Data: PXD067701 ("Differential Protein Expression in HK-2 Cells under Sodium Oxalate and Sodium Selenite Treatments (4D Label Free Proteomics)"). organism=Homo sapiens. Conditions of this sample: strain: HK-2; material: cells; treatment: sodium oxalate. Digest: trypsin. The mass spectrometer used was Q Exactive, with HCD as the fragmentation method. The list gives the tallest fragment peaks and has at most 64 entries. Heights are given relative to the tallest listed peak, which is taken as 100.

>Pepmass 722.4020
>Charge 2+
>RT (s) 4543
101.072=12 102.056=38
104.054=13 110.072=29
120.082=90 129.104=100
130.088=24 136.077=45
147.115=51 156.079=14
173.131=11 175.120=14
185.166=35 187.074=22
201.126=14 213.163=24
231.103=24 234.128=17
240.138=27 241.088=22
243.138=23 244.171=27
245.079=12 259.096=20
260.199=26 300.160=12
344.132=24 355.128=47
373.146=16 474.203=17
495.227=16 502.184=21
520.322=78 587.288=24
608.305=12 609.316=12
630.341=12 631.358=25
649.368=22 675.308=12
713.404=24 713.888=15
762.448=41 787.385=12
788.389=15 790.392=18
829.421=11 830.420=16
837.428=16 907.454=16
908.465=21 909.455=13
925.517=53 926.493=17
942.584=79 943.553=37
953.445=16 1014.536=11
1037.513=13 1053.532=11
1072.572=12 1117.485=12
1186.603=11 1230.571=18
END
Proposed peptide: EDEKPLVLEMLK [highly likely, 90%]
Modified residues: none
Error: +14.1 ppm
Backbone bonds with an ion: 4 of 11
Organism: Homo sapiens
Fragment ions: 129.104 y(1)-H2O, 942.584 y(8), 147.115 y(1), 102.056 a(1), 260.199 y(2), 130.088 y(1)-NH3, 649.368 y(11)-NH3(2+), 713.888 parent-NH3(2+), 104.054 immonium M, 245.079 b(2)